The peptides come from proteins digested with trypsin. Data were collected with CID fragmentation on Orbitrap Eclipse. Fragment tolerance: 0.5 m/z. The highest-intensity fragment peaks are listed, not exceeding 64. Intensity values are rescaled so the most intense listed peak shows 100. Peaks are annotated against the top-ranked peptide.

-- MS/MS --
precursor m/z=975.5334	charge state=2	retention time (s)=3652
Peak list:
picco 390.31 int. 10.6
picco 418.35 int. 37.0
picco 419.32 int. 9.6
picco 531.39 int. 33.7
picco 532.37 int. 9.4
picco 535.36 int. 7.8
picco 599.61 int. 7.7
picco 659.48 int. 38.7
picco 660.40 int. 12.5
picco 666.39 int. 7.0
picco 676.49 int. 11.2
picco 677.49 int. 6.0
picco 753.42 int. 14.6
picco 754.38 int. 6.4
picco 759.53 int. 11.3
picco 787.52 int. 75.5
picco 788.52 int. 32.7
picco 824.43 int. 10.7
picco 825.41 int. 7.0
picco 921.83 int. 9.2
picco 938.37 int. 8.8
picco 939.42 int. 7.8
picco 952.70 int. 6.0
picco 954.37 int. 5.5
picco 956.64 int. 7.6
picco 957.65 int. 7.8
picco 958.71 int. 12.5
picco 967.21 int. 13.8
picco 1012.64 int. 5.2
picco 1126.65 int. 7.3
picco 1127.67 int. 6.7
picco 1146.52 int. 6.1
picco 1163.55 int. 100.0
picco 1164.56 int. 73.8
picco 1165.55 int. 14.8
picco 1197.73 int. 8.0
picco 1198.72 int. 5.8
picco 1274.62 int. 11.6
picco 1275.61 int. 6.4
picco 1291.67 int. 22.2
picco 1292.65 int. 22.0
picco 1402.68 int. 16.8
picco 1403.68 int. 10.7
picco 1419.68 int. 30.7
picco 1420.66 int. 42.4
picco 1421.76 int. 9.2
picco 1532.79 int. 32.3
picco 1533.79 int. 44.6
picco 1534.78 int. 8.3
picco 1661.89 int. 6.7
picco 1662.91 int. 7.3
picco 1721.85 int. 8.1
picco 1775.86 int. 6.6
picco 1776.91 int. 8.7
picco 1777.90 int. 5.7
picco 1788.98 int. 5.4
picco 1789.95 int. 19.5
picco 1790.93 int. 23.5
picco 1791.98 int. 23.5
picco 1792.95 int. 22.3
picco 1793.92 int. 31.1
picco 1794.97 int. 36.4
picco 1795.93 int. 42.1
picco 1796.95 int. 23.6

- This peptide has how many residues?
  Residues: 14.

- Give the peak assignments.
  535.36 -> y4, 666.39 -> y5, 753.42 -> y6, 824.43 -> y7, 938.37 -> y8, 1163.55 -> y10, 1291.67 -> y11, 1419.68 -> y12, 1532.79 -> y13, 418.35 -> b1, 531.39 -> b2, 659.48 -> b3, 787.52 -> b4, 1012.64 -> b6, 1126.65 -> b7, 1197.73 -> b8, 1661.89 -> b12, 1775.86 -> b13, 1146.52 -> y10-NH3, 1274.62 -> y11-NH3, 1402.68 -> y12-NH3, 390.31 -> a1, 759.53 -> a4, 419.32 -> b1 iso1, 532.37 -> b2 iso1, 660.40 -> b3 iso1, 754.38 -> y6 iso1, 788.52 -> b4 iso1, 825.41 -> y7 iso1, 1164.56 -> y10 iso1, 1198.72 -> b8 iso1, 1275.61 -> y11-NH3 iso1, 1292.65 -> y11 iso1, 1403.68 -> y12-NH3 iso1, 1662.91 -> b12 iso1, 1776.91 -> b13 iso1

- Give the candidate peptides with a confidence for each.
  1. (+304.21)-LIQQPQNASMFVNR, probability 0.99

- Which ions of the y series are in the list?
  y4, y5, y6, y7, y8, y10, y11, y12 and y13.

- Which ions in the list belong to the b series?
  b1, b2, b3, b4, b6, b7, b8, b12 and b13.